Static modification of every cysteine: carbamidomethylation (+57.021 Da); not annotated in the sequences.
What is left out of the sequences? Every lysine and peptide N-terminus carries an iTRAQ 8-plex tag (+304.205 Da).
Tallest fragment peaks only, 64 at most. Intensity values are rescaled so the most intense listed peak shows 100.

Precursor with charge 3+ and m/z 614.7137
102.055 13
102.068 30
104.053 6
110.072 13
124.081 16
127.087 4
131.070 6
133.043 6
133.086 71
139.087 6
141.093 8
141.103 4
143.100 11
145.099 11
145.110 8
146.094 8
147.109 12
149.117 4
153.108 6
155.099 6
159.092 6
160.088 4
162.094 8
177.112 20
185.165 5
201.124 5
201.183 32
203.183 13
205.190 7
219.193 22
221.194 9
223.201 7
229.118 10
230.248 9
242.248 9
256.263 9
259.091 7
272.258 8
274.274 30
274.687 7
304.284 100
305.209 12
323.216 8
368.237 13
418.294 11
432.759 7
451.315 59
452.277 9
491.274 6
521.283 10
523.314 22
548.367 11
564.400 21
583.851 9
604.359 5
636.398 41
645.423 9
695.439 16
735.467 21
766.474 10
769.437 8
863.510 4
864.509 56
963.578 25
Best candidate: FALVEVIAMIK
Match confidence: secure
Next best: none found
Theoretical neutral mass: 1841.1310 Da; Observed mass: 1841.119 Da; Order not fixed by the main ion series: none
Peak identities:
| m/z | ion |
|---|---|
| 451.315 | y1 |
| 564.400 | y2 |
| 695.439 | y3 |
| 766.474 | y4 |
| 452.277 | b1 |
| 523.314 | b2 |
| 636.398 | b3 |
| 735.467 | b4 |
| 864.509 | b5 |
| 963.578 | b6 |
| 102.055 | imm(E) |
| 104.053 | imm(M) |
| 305.209 | whole tag |

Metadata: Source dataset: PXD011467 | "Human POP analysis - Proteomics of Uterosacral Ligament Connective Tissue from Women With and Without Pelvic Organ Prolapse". The sample comes from Homo sapiens. Experimental condition: material: uterosacral ligament connective tissue. Protease used: trypsin. The data come from Q Exactive.